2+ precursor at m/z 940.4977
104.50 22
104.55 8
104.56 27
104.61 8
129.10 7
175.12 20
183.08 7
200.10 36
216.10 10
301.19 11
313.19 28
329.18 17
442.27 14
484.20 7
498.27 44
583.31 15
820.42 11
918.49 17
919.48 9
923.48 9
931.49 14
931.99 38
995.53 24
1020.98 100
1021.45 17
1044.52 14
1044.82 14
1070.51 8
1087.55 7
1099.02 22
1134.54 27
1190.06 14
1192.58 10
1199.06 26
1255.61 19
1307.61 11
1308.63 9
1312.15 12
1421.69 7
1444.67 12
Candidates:
  NTLILNTDGTREIYTR (probable, 90%)
Modified residues: none; Chemical formula: C80H134N24O28; Precursor mass error: +0.5 ppm; Matched intensity: 28%; Bond coverage: 5 of 15; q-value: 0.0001; From protein: Lipocalin-like domain-containing protein (Amuc_1202, B2URE2); Protein's organism: Akkermansia muciniphila; Order not shown by the fragments: N1-T2, L5-D8, G9-T15
Ions assigned:
175.12 y1
995.53 y8
498.27 y8^2+
216.10 b2
329.18 b3
442.27 b4
1308.63 y11-NH3
1421.69 y12-NH3
301.19 a3
931.49 precursor-H2O^2+
931.99 precursor-NH3^2+
Probable co-eluting peptide: AQLIEAGVPEEQIHDSGLDTAEDTKR (3+), giving b2 200.10, b3 313.19, y7 820.42, y11 1192.58, y12 1307.61, y13 1444.67

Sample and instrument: This sample is of Akkermansia muciniphila ATCC BAA-835 origin. The sample: strain: MucT (ATCC BAA-835); material: cells; medium: basal medium; treatment: vehicle control; time: 12 h. Proteolytic enzyme: trypsin. How were the spectra acquired? On Orbitrap Exploris 480, using HCD.